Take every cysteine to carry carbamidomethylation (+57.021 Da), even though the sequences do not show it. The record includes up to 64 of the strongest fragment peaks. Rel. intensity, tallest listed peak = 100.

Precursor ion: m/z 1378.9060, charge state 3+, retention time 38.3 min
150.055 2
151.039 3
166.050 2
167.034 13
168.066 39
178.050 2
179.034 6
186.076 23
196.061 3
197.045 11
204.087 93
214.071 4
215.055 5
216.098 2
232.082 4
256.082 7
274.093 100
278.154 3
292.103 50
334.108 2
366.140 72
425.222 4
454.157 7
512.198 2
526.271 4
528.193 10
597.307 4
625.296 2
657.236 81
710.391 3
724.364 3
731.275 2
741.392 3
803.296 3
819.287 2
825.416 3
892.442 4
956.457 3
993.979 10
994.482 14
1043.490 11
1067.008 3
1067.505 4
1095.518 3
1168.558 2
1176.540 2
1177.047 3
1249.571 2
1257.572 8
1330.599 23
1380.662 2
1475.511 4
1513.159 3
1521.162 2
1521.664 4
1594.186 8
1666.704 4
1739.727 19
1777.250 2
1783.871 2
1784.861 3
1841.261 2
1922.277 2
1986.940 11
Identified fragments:
168.066 → HexNAc-2H2O oxonium
186.076 → HexNAc-H2O oxonium
204.087 → HexNAc oxonium
216.098 → internal SQ
274.093 → NeuAc-H2O oxonium
278.154 → y2
292.103 → NeuAc oxonium
334.108 → internal SMD
366.140 → HexHexNAc oxonium
425.222 → y3
512.198 → HexHexNAcFuc oxonium
526.271 → y4
528.193 → Hex2HexNAc oxonium
597.307 → y5
625.296 → b6-NH3
657.236 → HexHexNAcNeuAc oxonium
710.391 → y6
724.364 → b7-NH3
741.392 → b7
825.416 → y7
892.442 → Y0²⁺
956.457 → y8
993.979 → Y1²⁺
994.482 → Y1²⁺+i
1043.490 → y9
1067.008 → Y1+Fuc²⁺
1067.505 → Y1+Fuc²⁺+i
1095.518 → Y2²⁺
1168.558 → Y2+Fuc²⁺
1176.540 → Y3²⁺
1177.047 → Y3²⁺+i
1257.572 → Y4²⁺
1783.871 → Y0
1784.861 → Y0+i
1986.940 → Y1
Matches:
1. ALSQQN(+2350.83)VSMDLATFMK	fairly confident, 90%
PTMs: an N-glycan of composition HexNAc4Hex5Fuc1NeuAc2 on N6
Elemental formula: C166H272N26O90S2
Calculated monoisotopic mass: 4133.6948 Da
Mass error: +0.3 ppm
Matched intensity: 80%
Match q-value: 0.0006
Source protein: Mesothelin (MSLN, Q13421)
Position in protein: 518-533
Species: Homo sapiens
Order not fixed by the main ion series: A1-V7, M15-K16

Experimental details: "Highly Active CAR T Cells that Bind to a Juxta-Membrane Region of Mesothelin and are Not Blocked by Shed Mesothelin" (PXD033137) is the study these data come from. Source organism: Homo sapiens. Shed MSLN isolated from ascites on an SS1P immunotoxin anti-MSLN affinity column (NHS-Sepharose), eluted at pH 3.0, fractionated, trypsin digested; LC-MS/MS on Orbitrap Fusion. The digesting enzyme was trypsin. Acquisition instrument: Orbitrap Fusion.